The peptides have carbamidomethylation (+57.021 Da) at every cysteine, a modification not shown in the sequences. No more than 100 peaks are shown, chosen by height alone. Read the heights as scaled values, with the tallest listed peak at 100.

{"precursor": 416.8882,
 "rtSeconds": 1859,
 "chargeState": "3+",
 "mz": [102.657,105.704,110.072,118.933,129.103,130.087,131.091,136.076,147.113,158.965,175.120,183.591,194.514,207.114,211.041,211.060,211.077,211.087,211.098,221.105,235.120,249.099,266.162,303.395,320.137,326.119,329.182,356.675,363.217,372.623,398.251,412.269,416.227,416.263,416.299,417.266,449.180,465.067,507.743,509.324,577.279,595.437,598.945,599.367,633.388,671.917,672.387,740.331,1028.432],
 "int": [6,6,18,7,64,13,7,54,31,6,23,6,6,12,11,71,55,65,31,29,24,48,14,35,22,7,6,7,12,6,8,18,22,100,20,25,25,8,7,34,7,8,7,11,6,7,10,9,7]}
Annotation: 147.113 [y1]; 412.269 [y3]; 509.324 [y4]; 672.387 [y5]; 249.099 [b2]; 320.137 [b3]; 449.180 [b4]; 577.279 [b5]; 129.103 [y1-H2O]; 130.087 [y1-NH3]; 221.105 [a2]; 329.182 [internal AEK]; 363.217 [internal PHK]; 110.072 [imm. H]; 136.076 [imm. Y]
Candidate sequences:
* [Gln->pyro-Glu]-QHAEKYPHKK - firm, 99%
PTMs: cyclisation to pyroglutamate on the N-terminus; Theoretical neutral mass: 1247.6411 Da; Error: +1.3 ppm; Backbone bonds with an ion: 7 of 9; Precursor neutral mass: 1247.643 Da

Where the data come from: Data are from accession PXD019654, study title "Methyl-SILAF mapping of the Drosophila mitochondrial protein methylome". The material is from Drosophila melanogaster. Digestion of the proteins employed trypsin. Fragmented by HCD.